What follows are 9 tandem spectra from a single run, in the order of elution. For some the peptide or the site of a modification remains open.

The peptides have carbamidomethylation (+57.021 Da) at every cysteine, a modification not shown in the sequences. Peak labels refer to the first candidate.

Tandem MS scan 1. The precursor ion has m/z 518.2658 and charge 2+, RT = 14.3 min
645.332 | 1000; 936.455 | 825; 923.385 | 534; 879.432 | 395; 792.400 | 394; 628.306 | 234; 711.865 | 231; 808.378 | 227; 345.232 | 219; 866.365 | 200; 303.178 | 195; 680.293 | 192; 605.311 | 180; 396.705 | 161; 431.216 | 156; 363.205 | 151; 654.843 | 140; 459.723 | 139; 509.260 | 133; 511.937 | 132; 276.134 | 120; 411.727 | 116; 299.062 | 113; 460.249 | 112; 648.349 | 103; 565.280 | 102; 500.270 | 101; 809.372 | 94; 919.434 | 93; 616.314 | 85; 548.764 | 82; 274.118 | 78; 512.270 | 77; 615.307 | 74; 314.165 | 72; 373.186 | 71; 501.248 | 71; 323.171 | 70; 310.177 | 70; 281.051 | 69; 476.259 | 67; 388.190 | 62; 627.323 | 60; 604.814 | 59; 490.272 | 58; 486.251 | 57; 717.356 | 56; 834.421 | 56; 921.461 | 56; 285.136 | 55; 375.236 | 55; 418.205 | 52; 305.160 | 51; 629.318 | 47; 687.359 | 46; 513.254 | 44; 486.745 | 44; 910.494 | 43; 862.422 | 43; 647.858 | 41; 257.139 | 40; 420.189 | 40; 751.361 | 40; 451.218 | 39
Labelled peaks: 460.249 is y4 | 645.332 is y6 | 323.171 is y6++ | 792.400 is y7 | 396.705 is y7++ | 879.432 is y8 | 936.455 is y9 | 627.323 is y6-H2O | 628.306 is y6-NH3 | 314.165 is y6-H2O++ | 388.190 is y7-NH3++ | 431.216 is y8-H2O++ | 919.434 is y9-NH3 | 459.723 is y9-H2O++ | 373.186 is b4-H2O | 501.248 is b5-H2O | 509.260 is precursor-H2O++ | 276.134 is int FQ | 420.189 is int GSFQ
Candidate sequences:
  VGSFQGDVAR (confidence 85%)
  none of these (confidence 15%)

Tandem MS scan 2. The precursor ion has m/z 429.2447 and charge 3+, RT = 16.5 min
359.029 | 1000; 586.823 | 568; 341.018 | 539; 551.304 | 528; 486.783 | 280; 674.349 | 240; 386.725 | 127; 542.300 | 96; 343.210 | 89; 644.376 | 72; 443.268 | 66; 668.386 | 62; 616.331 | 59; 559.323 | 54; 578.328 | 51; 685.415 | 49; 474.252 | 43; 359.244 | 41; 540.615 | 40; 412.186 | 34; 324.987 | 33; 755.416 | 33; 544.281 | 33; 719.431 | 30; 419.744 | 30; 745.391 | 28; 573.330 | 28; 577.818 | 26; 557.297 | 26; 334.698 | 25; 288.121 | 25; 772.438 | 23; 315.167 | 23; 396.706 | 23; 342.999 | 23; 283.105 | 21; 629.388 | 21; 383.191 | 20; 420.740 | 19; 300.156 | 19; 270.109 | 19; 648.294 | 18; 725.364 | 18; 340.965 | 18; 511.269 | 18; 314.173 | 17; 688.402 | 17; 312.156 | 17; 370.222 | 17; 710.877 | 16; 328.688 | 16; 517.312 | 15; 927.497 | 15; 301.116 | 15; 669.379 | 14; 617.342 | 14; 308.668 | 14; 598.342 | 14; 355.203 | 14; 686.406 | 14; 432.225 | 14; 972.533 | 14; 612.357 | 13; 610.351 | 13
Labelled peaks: 685.415 is y6 | 343.210 is y6++ | 772.438 is y7 | 386.725 is y7++ | 443.268 is y8++ | 486.783 is y9++ | 551.304 is y10++ | 586.823 is y11++ | 314.173 is b3 | 668.386 is y6-NH3 | 334.698 is y6-NH3++ | 755.416 is y7-NH3 | 542.300 is y10-H2O++ | 577.818 is y11-H2O++ | 383.191 is b4-H2O | 270.109 is int AES-H2O | 288.121 is int AES
Candidate sequences:
  IAESLSPSGLRR (confidence 95%)

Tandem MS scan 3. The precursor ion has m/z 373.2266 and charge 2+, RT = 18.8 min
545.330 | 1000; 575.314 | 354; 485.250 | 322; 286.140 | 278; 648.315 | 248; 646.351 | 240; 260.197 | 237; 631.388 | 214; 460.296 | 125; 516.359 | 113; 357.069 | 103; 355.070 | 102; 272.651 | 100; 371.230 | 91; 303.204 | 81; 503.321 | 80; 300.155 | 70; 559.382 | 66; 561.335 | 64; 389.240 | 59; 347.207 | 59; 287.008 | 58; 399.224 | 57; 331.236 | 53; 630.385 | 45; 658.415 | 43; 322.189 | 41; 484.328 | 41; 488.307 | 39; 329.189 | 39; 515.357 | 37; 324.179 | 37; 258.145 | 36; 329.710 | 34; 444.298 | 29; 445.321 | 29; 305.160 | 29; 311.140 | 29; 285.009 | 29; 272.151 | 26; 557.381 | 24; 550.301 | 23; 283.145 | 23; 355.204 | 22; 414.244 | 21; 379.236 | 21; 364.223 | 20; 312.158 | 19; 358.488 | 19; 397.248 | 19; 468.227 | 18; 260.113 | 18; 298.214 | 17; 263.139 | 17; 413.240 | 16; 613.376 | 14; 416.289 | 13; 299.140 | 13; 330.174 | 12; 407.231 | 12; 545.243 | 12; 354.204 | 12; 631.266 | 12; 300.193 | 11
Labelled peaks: 260.197 is y2 | 389.240 is y3 | 488.307 is y4 | 545.330 is y5 | 658.415 is y6 | 329.710 is y6++ | 258.145 is b3 | 371.230 is y3-H2O | 364.223 is precursor-H2O++ | 286.140 is int GVE | 399.224 is int LGVE
Candidate sequences:
  SLGVELK (confidence 75%)
  none of these (confidence 25%)

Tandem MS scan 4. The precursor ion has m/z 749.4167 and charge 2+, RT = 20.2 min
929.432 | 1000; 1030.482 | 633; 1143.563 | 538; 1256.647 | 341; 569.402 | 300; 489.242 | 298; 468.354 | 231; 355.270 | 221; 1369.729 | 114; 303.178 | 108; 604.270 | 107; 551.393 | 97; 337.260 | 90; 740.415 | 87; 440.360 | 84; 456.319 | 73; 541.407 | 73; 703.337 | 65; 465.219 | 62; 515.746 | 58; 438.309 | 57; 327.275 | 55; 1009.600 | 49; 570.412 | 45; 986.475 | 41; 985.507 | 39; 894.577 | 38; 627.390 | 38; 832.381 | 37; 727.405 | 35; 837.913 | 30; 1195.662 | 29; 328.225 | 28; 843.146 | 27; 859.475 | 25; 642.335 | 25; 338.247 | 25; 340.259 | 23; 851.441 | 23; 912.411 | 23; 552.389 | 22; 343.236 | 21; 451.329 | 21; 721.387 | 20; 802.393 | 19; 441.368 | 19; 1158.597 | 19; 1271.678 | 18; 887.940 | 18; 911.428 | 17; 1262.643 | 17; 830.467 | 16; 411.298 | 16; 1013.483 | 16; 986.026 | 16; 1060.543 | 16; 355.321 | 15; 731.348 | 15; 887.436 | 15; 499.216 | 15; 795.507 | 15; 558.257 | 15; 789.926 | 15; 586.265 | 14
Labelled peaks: no assignments
Candidate sequences: no confident match

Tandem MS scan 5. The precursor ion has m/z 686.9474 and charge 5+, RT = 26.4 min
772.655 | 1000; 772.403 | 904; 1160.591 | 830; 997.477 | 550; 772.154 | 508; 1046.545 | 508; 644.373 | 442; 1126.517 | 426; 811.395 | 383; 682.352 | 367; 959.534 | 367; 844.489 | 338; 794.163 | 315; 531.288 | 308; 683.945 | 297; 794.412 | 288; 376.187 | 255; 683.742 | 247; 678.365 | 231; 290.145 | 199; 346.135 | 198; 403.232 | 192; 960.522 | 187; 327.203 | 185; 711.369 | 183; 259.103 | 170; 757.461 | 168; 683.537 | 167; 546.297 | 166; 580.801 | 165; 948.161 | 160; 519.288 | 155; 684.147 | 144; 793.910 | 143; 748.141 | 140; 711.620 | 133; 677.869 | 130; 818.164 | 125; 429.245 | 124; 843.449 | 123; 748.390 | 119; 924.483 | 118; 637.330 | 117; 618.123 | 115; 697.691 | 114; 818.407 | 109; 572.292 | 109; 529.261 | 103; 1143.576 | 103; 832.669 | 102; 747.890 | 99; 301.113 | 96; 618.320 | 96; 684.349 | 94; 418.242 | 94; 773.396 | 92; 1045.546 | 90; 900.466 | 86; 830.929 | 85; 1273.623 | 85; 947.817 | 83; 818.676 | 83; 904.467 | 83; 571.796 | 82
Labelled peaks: 429.245 is y4 | 546.297 is y10++ | 900.466 is y24+++ | 947.817 is y26+++ | 259.103 is b3 | 346.135 is b4 | 683.537 is precursor-NH3^5 | 683.742 is precursor-NH3^5 isotope | 683.945 is precursor-NH3^5 2nd isotope | 684.147 is precursor-NH3^5 3rd isotope
Candidate sequences:
  SGNSPFAATAHATKPWFGVQFHPEVVHTPQGK (confidence 60%)
  none of these (confidence 40%)
Probable co-eluting peptide: VLNSDSILQIDR, charge 2, m/z 686.88; its peaks: 290.145 is y2 | 327.203 is b3 | 403.232 is y3 | 529.261 is b5 | 531.288 is y4 | 644.373 is y5 | 757.461 is y6 | 844.489 is y7 | 1046.545 is y9 | 1160.591 is y10

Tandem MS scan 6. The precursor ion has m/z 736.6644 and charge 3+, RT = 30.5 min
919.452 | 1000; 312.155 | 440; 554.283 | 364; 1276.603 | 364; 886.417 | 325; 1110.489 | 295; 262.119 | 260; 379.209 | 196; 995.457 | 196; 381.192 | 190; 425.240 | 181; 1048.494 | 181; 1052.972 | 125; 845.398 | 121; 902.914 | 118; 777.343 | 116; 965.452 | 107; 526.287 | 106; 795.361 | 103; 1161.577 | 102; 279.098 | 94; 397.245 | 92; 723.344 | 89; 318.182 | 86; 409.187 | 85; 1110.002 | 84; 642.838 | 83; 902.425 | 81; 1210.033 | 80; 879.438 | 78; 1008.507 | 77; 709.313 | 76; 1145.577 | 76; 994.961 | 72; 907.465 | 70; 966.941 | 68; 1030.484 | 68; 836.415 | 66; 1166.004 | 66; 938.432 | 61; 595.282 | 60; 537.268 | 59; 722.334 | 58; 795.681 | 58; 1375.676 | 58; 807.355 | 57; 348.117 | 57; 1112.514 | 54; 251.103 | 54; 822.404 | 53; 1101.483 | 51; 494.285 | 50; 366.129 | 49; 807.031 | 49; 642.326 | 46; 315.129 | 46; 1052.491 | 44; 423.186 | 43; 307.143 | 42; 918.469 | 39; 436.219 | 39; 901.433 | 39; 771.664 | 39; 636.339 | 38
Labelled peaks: no assignments
Candidate sequences: unknown
Part of the spectrum fits: GFGFIAQDDGGADVFCHHTAIQTDGFR, charge 4, m/z 735.58; its peaks: 262.119 is b3 | 379.209 is y3 | 409.187 is b4 | 595.282 is y5 | 723.344 is y6 | 907.465 is y8 | 1008.507 is y9 | 1145.577 is y10

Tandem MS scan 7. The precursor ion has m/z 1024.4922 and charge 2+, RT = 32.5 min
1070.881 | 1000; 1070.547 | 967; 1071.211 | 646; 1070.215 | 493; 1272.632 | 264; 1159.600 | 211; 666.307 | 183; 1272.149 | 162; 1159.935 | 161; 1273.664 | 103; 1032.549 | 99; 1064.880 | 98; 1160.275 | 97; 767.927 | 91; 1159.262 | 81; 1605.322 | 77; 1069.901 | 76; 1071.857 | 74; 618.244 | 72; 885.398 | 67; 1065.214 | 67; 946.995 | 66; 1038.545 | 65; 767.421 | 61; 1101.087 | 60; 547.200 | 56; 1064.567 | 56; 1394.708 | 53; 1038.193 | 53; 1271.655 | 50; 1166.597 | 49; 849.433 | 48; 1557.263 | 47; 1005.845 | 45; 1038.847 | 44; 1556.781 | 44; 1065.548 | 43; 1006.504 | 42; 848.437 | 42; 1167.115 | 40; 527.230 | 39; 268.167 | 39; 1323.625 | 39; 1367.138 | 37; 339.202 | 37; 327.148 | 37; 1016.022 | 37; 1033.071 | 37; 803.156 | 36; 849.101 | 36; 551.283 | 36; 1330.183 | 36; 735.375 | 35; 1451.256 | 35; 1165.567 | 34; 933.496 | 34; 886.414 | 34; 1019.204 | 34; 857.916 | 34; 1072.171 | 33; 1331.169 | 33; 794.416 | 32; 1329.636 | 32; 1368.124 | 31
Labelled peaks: no assignments
Candidate sequences: unidentified

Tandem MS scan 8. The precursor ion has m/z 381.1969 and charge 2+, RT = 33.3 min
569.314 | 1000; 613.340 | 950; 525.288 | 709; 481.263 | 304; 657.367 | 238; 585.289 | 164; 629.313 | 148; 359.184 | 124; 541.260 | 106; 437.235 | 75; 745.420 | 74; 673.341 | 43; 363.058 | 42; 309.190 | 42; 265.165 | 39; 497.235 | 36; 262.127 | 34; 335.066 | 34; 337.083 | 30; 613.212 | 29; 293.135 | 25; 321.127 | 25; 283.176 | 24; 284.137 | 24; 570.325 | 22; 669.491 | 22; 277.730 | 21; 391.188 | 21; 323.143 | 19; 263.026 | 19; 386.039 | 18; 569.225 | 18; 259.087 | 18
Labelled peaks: no assignments
Candidate sequences: no confident match

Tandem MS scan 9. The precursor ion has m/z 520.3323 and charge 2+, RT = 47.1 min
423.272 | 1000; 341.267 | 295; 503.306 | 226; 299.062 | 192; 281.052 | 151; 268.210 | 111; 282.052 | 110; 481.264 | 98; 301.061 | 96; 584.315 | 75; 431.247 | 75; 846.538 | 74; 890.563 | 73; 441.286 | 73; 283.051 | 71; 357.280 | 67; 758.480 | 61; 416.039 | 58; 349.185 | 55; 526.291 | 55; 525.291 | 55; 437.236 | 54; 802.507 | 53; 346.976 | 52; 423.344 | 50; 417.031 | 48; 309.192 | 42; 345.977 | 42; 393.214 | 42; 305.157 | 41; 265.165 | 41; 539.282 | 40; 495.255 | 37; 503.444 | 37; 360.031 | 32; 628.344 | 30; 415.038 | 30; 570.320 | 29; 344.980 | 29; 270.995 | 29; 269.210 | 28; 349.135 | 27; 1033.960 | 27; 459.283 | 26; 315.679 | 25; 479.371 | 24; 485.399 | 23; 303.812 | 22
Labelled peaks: no assignments
Candidate sequences: no reliable match

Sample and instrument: The biological material was derived from Myxococcus xanthus DK 1622. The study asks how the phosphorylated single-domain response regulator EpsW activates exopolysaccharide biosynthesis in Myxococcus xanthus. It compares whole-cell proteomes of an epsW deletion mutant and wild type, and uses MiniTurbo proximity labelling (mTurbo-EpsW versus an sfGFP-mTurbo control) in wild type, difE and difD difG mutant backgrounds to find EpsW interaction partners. Sample conditions: strain: DK1622 background; material: cells. Digestion of the proteins employed trypsin. Run on Orbitrap Exploris 480, fragmented with HCD.